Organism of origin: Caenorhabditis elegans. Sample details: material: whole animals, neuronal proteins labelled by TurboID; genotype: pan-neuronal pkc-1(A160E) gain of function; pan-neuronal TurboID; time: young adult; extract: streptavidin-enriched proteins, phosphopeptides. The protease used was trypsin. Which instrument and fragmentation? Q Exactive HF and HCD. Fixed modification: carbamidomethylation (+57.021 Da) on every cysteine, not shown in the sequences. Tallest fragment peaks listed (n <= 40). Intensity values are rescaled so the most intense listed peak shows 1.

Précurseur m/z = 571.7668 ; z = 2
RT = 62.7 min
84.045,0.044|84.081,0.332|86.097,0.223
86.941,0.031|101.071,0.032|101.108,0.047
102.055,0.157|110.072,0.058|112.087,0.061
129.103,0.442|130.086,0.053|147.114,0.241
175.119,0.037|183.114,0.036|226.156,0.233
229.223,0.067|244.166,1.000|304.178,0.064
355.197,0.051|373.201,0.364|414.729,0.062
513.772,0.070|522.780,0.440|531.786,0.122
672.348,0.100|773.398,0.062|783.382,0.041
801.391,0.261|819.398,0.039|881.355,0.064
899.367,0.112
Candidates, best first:
1. RFS(+79.97)PTTEPK: medium, 75%
2. RFSPT(+79.97)TEPK: very low, 5%
These differ only in where the modification sits.
Peak labels, taking the likeliest candidate:
84.045,0.044 [E-H2O immonium]|84.081,0.332 [K-NH3 immonium]|86.097,0.223 [unknown]
86.941,0.031 [unknown]|101.071,0.032 [unknown]|101.108,0.047 [K immonium]
102.055,0.157 [E immonium]|110.072,0.058 [unknown]|112.087,0.061 [R-NH3 immonium]
129.103,0.442 [y1-H2O]|130.086,0.053 [y1-NH3]|147.114,0.241 [y1]
175.119,0.037 [unknown]|183.114,0.036 [unknown]|226.156,0.233 [y2-H2O]
229.223,0.067 [unknown]|244.166,1.000 [y2]|304.178,0.064 [b2]
355.197,0.051 [y3-H2O]|373.201,0.364 [b3-H3PO4]|414.729,0.062 [unknown]
513.772,0.070 [unknown]|522.780,0.440 [prec-H3PO4++]|531.786,0.122 [unknown]
672.348,0.100 [y6]|773.398,0.062 [unknown]|783.382,0.041 [unknown]
801.391,0.261 [b7-H3PO4]|819.398,0.039 [unknown]|881.355,0.064 [b7-H2O]
899.367,0.112 [b7]